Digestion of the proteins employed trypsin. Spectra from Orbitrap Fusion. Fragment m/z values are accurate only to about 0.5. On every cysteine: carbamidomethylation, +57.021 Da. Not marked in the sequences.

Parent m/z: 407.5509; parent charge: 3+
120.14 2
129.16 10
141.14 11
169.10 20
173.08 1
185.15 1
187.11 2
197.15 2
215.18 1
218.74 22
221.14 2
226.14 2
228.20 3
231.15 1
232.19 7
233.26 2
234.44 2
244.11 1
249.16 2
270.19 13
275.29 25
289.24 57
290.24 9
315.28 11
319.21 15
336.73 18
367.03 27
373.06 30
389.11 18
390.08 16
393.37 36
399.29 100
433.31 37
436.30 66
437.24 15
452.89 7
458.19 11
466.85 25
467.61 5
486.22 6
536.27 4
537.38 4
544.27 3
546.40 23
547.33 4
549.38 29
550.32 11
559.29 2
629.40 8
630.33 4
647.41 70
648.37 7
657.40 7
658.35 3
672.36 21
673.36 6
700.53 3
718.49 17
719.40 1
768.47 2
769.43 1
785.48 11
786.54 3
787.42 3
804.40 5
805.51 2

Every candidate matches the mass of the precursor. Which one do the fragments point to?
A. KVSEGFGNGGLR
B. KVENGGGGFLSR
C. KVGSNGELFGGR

C: KVGSNGELFGGR. For the b and y ions, the match counts are 7 for A, 3 for B and 16 for C.

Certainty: secure, 99%
Labelled peaks:
232.19 y2
289.24 y3
436.30 y4
218.74 y4 2+
549.38 y5
275.29 y5 2+
228.20 b2
672.36 b7
336.73 b7 2+
785.48 b8
393.37 b8 2+
466.85 b9 2+
120.14 F immonium
437.24 y4 isotope
550.32 y5 isotope
673.36 b7 isotope
786.54 b8 isotope